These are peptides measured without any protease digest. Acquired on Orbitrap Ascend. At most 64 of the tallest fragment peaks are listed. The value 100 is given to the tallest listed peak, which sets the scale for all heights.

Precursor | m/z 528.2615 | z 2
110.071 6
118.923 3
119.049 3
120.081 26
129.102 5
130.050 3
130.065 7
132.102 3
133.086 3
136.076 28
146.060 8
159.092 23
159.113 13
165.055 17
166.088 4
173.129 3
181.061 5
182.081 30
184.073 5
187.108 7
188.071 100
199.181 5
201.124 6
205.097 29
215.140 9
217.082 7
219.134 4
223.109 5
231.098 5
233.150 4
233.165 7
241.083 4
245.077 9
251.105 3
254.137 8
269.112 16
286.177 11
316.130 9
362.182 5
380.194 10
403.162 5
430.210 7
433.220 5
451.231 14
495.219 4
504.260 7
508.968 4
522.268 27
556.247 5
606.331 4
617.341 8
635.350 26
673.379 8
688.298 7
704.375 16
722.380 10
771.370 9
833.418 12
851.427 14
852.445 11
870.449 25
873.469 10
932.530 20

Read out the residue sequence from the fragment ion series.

With m/z 528.2615 and charge 2+, the precursor has a neutral mass of 1054.508 Da.

The b series is read from the N-terminus and starts from a proton (1.007):
b? 380.194: +379.187 = a stretch that the mass alone does not identify
b? 451.231: +71.037 = A
b? 522.268: +71.037 = A
b? 635.350: +113.082 = L/I
b? 722.380: +87.030 = S
b? 851.427: +129.047 = E
Delta mass, final b ion to full peptide (MH+ minus water): 186.08 = W

Combined: <gap 379.187>AALSEW. These steps give only the mass of each gap. L = Leu or Ile.

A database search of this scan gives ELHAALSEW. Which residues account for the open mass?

- ELH: calculated 379.186, observed 379.187
Calculated mass 1054.508 Da; observed 1054.508 Da.

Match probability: 99%
Interpreted peaks:
205.097 → y1 +W
380.194 → b3 +ELH
451.231 → b4 +A
522.268 → b5 +A
635.350 → b6 +L
722.380 → b7 +S
851.427 → b8 +E
316.130 → y2-18
403.162 → y3-18
362.182 → b3-18
433.220 → b4-18
504.260 → b5-18
617.341 → b6-18
704.375 → b7-18
833.418 → b8-18
215.140 → a2
110.071 → H immonium
159.092 → W immonium